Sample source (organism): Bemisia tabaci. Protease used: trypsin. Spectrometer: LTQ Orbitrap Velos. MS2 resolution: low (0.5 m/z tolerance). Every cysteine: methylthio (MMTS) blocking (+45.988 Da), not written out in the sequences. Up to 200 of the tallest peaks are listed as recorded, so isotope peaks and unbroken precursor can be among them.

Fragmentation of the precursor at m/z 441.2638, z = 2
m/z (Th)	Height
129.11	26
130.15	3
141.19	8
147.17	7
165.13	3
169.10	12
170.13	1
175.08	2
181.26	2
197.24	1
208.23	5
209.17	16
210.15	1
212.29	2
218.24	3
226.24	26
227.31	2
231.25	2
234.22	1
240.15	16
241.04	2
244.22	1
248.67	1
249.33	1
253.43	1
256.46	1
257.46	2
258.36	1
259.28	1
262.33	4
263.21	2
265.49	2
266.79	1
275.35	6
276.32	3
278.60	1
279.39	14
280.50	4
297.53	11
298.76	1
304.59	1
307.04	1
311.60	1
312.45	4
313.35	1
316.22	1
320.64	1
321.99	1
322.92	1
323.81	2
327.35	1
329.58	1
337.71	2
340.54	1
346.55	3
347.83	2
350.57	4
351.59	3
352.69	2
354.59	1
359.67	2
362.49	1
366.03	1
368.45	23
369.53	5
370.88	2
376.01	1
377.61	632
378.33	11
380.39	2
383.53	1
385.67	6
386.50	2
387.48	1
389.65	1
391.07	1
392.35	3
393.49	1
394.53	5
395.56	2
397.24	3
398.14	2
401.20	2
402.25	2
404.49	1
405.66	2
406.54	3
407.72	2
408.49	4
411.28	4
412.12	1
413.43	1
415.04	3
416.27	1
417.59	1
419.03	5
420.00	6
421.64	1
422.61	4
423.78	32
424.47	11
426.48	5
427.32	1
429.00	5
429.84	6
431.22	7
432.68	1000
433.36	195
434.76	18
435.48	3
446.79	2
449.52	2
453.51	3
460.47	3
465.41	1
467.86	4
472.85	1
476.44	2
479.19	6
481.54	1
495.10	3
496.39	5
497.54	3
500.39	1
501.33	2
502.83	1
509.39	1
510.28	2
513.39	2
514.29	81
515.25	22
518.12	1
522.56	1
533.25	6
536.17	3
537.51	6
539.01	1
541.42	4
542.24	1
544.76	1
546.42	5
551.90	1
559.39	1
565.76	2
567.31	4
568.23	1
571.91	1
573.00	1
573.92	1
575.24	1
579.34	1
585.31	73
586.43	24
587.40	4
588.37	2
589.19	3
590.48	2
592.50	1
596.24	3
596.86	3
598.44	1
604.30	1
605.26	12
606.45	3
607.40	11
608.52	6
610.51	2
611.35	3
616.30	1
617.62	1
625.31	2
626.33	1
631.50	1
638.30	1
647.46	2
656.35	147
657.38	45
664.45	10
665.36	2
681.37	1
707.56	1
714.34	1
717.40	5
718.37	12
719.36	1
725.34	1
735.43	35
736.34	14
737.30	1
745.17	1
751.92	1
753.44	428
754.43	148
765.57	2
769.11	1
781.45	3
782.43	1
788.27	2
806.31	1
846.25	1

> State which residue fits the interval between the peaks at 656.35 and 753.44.
A residue mass of 97.05, that of proline (P), matches the observed gap of 97.09.

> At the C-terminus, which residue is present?
Lysine [K].

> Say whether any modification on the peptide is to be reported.
No modifications to list.

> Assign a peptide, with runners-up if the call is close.
KPAAPAAGAK - 99%

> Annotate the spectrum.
[(432.68, "p-H2O++"), (377.61, "y9++"), (753.44, "y9+"), (754.43, "y9+ iso1"), (656.35, "y8+"), (514.29, "y6+"), (585.31, "y7+"), (657.38, "y8+ iso1"), (735.43, "b9+"), (129.11, "y1-H2O+"), (226.24, "b2+"), (586.43, "y7+ iso1"), (515.25, "y6+ iso1"), (736.34, "b9+ iso1")]

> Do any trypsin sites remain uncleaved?
No missed cleavages.

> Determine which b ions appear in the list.
b2 and b9.